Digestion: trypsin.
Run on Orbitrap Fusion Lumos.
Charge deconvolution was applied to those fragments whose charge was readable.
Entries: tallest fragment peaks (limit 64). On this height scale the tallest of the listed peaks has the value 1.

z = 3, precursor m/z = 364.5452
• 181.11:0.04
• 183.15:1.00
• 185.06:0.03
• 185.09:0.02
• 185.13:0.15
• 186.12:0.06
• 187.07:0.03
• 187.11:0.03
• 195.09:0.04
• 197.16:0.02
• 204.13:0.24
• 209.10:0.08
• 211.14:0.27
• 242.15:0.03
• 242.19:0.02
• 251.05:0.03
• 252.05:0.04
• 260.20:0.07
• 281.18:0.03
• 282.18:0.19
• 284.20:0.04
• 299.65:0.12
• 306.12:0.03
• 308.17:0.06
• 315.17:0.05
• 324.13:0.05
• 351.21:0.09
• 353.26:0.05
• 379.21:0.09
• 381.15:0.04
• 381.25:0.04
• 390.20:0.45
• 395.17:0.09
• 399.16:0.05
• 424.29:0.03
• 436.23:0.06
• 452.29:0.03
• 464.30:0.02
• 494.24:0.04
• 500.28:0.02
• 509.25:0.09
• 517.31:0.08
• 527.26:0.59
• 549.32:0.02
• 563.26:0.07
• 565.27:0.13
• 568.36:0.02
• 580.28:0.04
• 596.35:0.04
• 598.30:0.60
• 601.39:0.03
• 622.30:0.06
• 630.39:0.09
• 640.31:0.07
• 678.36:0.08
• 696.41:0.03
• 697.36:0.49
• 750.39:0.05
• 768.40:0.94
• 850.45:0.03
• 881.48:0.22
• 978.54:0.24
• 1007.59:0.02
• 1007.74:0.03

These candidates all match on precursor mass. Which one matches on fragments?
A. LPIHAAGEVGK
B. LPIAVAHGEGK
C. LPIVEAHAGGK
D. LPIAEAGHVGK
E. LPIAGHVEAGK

LPIAVAHGEGK, candidate B. Matched b and y ion counts: 5 for A, 10 for B, 5 for C, 6 for D and 7 for E.

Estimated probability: 99%
Peak assignments: 181.11 (int(AH-CO)); 183.15 (a(2)); 185.13 (int(IA)); 186.12 (y(2)-H2O); 187.07 (int(GE)); 187.11 (y(2)-NH3); 195.09 (int(HG)); 204.13 (y(2)); 209.10 (int(AH)); 211.14 (b(2)); 242.15 (int(AVA)); 282.18 (int(PIA)); 284.20 (int(IAV)); 299.65 (y(6)^2); 306.12 (int(HGE-H2O)); 308.17 (int(VAH)); 315.17 (y(3)-H2O); 324.13 (int(HGE)); 379.21 (int(AVAH)); 381.15 (int(HGEG)); 381.25 (int(PIAV)); 390.20 (y(4)); 395.17 (int(AHGE)); 452.29 (int(PIAVA)); 509.25 (y(5)-H2O); 527.26 (y(5)); 580.28 (y(6)-H2O); 598.30 (y(6)); 697.36 (y(7)); 750.39 (y(8)-H2O); 768.40 (y(8)); 881.48 (y(9)); 978.54 (y(10))